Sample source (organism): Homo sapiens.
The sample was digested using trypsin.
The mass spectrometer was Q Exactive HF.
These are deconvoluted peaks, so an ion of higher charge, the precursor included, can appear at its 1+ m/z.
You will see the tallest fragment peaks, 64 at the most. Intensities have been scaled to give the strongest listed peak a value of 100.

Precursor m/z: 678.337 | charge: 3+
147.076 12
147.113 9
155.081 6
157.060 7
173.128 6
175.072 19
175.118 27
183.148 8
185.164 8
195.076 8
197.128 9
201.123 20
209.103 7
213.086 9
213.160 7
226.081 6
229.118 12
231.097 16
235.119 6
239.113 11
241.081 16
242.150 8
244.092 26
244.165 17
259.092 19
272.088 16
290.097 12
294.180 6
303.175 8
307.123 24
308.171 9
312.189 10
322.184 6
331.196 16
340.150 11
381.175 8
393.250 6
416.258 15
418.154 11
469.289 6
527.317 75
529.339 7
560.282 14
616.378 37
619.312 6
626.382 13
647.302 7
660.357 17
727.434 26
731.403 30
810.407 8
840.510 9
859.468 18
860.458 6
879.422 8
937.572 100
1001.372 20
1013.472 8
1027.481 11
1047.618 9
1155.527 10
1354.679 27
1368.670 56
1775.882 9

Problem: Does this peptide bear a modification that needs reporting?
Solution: Negative.

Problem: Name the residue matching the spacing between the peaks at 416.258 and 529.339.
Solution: The gap comes to 113.081. The residue that fits is leucine or isoleucine (L/I), residue mass 113.084.

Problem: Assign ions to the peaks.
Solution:
y1+ 175.118
a2+ 231.097
b2-H2O+ 241.081
b2+ 259.092
y2+ 303.175
internal-VAH 308.171
b3-H2O+ 340.150
internal-PGPE 381.175
y3+ 416.258
y4+ 529.339
y5+ 616.378
b6-H2O+ 647.302
y6+ 731.403
y7+ 859.468
b10-H2O+ 1027.481
y12+ 1368.670

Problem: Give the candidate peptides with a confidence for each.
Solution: EEVVAHPGPEEQDSLLQR (high)